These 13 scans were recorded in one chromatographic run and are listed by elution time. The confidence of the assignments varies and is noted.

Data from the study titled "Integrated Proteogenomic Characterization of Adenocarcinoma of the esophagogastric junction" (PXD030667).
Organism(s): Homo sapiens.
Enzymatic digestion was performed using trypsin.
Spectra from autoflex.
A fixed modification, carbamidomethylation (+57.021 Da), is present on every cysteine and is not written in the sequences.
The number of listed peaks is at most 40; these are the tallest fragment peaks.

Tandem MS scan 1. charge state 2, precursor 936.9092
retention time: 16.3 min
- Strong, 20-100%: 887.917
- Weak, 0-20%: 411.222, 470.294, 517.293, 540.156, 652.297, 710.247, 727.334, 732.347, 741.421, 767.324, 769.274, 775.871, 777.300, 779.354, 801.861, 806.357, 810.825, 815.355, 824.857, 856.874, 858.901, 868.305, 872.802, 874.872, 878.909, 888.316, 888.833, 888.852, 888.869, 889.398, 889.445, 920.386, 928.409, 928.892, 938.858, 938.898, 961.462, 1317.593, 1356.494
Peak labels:
517.29,y5
732.35,y14-H3PO4++
775.87,y15-H3PO4++
779.35,b15-H3PO4++
824.86,y15++
887.92,parent-H3PO4++
928.41,parent-NH3++
Peptide matches:
1. SHSS[Phospho]PSLHQDEAPTTAK | 0.45
2. SHSSPS[Phospho]LHQDEAPTTAK | 0.20
3. SHS[Phospho]SPSLHQDEAPTTAK | 0.10
4. SHSSPSLHQDEAPTT[Phospho]AK | 0.05

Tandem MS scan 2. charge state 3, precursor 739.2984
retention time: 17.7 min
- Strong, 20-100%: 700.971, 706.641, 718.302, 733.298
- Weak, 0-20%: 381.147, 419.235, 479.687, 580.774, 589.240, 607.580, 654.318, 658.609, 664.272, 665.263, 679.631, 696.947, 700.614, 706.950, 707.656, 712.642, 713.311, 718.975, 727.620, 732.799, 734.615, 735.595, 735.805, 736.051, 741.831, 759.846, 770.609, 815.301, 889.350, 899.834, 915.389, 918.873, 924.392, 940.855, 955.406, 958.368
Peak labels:
381.15,b3
419.24,y3
479.69,b9-H3PO4++
580.77,y10++
664.27,y11++
706.64,parent-H3PO4+++
732.80,y12++
733.30,parent-H2O+++
889.35,b8
958.37,b9-H3PO4
Peptide matches:
1. ENHGQADHS[Phospho]PSM[Oxidation]TATHFPR | 0.85

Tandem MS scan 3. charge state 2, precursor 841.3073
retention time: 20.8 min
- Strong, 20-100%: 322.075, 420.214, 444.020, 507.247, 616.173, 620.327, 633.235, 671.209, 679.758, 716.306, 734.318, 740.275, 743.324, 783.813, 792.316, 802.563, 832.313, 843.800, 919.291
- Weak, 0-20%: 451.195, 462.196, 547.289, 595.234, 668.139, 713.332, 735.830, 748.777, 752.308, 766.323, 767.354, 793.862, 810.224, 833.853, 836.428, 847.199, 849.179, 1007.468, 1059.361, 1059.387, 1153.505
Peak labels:
322.08,int GPS[Phospho]
420.21,y4
507.25,y5
620.33,y6
792.32,parent-H3PO4++
832.31,parent-H2O++
847.20,b8
1007.47,y10
Peptide matches:
1. EGPS[Phospho]GS[Phospho]GDSQLSASSR | 0.80
2. EGPSGS[Phospho]GDS[Phospho]QLSASSR | 0.05

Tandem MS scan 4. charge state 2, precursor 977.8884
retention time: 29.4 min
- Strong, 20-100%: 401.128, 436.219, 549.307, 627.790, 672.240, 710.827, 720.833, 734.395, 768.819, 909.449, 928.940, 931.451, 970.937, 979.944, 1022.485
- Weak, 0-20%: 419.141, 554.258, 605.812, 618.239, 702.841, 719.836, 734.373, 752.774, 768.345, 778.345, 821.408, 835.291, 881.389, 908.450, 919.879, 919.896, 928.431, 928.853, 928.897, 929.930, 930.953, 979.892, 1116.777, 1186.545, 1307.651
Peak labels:
401.13,b4-H2O
419.14,b4
436.22,y4
549.31,y5
627.79,y12-H3PO4++
672.24,b7-H3PO4
719.84,y14-H3PO4++
734.40,y7
768.82,y14++
821.41,y8
908.45,y9
928.90,parent-H3PO4++
1022.49,y10
Peptide matches:
1. ESSDPSS[Phospho]YNSSGQLMASK | 0.70
2. ESSDPS[Phospho]SYNSSGQLMASK | 0.25

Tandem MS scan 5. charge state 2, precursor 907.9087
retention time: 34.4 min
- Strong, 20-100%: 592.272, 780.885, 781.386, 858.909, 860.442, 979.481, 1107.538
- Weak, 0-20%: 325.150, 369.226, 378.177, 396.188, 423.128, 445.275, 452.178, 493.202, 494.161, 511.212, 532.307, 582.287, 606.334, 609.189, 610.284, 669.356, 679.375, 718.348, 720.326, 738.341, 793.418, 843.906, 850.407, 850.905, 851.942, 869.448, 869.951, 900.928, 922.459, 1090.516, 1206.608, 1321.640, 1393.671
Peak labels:
325.15,b4-H3PO4
396.19,b5-H3PO4
423.13,b4
445.28,y5
494.16,b5
511.21,b6-H3PO4
532.31,y6
582.29,int PAADVQ
609.19,b6
610.28,b7-H3PO4
679.38,y7
738.34,b8-H3PO4
780.89,y16++
781.39,y16++ 13C
793.42,y8
858.91,parent-H3PO4++
922.46,y9
979.48,y10
1090.52,y11-NH3
1107.54,y11
1206.61,y12
1321.64,y13
Peptide matches:
1. SS[Phospho]PAADVQGENFSGAAVK | 0.85
2. S[Phospho]SPAADVQGENFSGAAVK | 0.15

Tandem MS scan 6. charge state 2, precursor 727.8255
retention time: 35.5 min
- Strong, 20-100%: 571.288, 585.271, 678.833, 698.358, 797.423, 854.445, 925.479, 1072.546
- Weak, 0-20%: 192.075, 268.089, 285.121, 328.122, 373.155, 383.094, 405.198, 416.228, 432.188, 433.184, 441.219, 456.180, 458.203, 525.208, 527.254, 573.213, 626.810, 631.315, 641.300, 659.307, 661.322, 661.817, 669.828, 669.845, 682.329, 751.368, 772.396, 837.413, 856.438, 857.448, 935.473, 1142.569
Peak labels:
285.12,b3-H3PO4
383.09,b3
432.19,b4-H3PO4
441.22,y3
527.25,b11-H3PO4++
571.29,y11-H3PO4++
585.27,y5
659.31,b7-H3PO4
678.83,parent-H3PO4++
698.36,y6
772.40,b8-H3PO4
797.42,y7
837.41,y8-NH3
854.45,y8
925.48,y9
1072.55,y10
Peptide matches:
1. SQS[Phospho]FAGVLGSHER | 0.95

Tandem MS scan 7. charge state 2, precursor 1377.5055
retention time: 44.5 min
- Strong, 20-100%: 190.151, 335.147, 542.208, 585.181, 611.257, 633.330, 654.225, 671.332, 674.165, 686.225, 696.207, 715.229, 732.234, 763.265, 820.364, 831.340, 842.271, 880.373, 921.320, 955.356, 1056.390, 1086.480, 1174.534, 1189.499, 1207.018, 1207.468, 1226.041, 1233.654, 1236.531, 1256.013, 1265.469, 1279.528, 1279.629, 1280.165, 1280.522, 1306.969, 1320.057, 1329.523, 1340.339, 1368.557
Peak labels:
335.15,y2
732.23,b7-H3PO4
820.36,y6
1207.47,y9-H2O
Peptide matches:
1. S[Phospho]SSDDEEQLTELDEEM[Oxidation]ENEICR | 0.50
2. SSSDDEEQLT[Phospho]ELDEEM[Oxidation]ENEICR | 0.05

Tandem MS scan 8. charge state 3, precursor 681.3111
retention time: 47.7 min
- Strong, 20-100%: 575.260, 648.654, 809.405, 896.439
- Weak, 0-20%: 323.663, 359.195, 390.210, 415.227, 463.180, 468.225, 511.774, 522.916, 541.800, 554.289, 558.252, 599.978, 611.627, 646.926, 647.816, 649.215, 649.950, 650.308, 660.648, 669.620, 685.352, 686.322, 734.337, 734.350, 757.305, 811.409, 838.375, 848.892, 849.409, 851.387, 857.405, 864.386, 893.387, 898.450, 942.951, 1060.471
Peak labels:
468.23,b9-H3PO4++
575.26,b5
648.65,parent-H3PO4+++
685.35,y13-H3PO4++
734.34,y13++
809.41,y7
838.38,b8-H3PO4
848.89,b16-H3PO4++
896.44,y8
Peptide matches:
1. REMASPPS[Phospho]PLSGEFLDTK | 0.90

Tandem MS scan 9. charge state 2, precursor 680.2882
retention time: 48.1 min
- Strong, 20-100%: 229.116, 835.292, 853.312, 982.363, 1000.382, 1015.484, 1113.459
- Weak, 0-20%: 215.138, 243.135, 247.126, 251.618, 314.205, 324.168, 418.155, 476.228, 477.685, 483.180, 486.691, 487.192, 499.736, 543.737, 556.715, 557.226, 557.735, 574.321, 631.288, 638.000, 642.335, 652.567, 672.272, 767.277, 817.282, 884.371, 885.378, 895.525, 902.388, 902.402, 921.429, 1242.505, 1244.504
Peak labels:
215.14,int LE-CO
229.12,y2-H2O
243.14,int LE
247.13,y2
324.17,b3
418.16,b8-H2O++
557.23,b10++
835.29,b8-H2O
853.31,b8
902.40,b9-H3PO4
982.36,b9-H2O
1000.38,b9
1015.48,b10-H3PO4
1113.46,b10
1242.51,b11
Peptide matches:
1. HVSS[Phospho]TSSSFLEV | 0.35
2. HVSSTS[Phospho]SSFLEV | 0.30
3. HVSST[Phospho]SSSFLEV | 0.15
4. HVSSTSS[Phospho]SFLEV | 0.05

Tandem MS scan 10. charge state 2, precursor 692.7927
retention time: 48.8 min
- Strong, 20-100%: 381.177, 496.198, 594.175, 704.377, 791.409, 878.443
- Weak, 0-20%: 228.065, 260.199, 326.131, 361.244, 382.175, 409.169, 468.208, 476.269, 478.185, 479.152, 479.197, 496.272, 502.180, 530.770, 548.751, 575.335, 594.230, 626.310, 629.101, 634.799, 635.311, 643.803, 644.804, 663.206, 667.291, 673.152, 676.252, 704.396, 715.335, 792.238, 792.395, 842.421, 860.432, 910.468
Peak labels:
260.20,y2
361.24,y3
409.17,b4-H3PO4
476.27,y4
496.20,b5-H3PO4
496.27,y9++
530.77,y10-H3PO4++
575.34,y5
594.18,b5
643.80,parent-H3PO4++
663.21,b6-H2O
704.38,y6
791.41,y7
792.24,b7-H2O
860.43,y8-H2O
878.44,y8
Peptide matches:
1. [Gln->pyro-Glu]-QDS[Phospho]LSSEVDTLK | 0.99

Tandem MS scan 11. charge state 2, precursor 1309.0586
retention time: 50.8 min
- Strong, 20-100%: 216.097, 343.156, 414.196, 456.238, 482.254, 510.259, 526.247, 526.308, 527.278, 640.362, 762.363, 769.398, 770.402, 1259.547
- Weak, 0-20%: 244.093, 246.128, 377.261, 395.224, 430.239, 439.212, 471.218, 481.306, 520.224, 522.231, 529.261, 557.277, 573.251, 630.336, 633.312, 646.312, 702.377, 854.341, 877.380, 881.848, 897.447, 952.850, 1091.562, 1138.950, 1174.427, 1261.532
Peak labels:
216.10,a2
244.09,b2
343.16,b3
439.21,b4-NH3
456.24,b4
510.26,b5-NH3
520.22,y4
527.28,b5
633.31,y5
640.36,b6
762.36,y6
769.40,b7
877.38,y7
1091.56,b11-H2O
Peptide matches:
1. NEVIAIESGPVGYDS[Phospho]EDELEESR | 0.70
2. NEVIAIES[Phospho]GPVGYDSEDELEESR | 0.15

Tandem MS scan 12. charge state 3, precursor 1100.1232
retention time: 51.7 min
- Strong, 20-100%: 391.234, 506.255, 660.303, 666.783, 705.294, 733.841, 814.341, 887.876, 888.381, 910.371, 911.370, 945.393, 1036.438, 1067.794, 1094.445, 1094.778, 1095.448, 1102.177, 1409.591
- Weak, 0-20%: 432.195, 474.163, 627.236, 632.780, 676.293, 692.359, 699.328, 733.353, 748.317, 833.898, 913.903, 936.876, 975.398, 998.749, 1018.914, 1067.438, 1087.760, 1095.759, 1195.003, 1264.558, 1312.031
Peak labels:
391.23,y3
474.16,b4-H3PO4
506.26,y4
666.78,b11-H2O++
692.36,y6
705.29,y12++
748.32,b12-H2O++
814.34,b13++
887.88,b14++
888.38,b14++ 13C
910.37,b7
936.88,b15-NH3++
945.39,b15++
1094.45,parent-NH3+++
1094.78,parent-NH3+++ 13C
1195.00,y20++
1409.59,y12
Peptide matches:
1. M[Oxidation]QES[Phospho]PKLPQQSYNFDPDTCDESVDPFK | 0.90

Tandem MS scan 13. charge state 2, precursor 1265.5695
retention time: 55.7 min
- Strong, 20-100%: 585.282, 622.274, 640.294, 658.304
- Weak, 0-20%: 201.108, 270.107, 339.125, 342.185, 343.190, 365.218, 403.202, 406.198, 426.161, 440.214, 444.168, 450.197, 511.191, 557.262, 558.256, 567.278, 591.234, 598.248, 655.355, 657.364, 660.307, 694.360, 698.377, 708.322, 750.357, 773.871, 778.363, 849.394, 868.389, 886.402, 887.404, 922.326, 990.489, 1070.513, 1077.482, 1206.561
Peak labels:
342.19,int PML
406.20,int YEL
557.26,b6-H2O
567.28,y5-H2O
585.28,y5
658.30,b7-H3PO4
698.38,y6
773.87,y14++
886.40,b9-H3PO4
990.49,y8
1070.51,b11-H3PO4
1206.56,y10
Peptide matches:
1. LSSTADT[Phospho]PMLAGVSEYELPEDPK | 0.45
2. LSS[Phospho]TADTPMLAGVSEYELPEDPK | 0.20
3. LS[Phospho]STADTPMLAGVSEYELPEDPK | 0.15
4. LSST[Phospho]ADTPMLAGVSEYELPEDPK | 0.10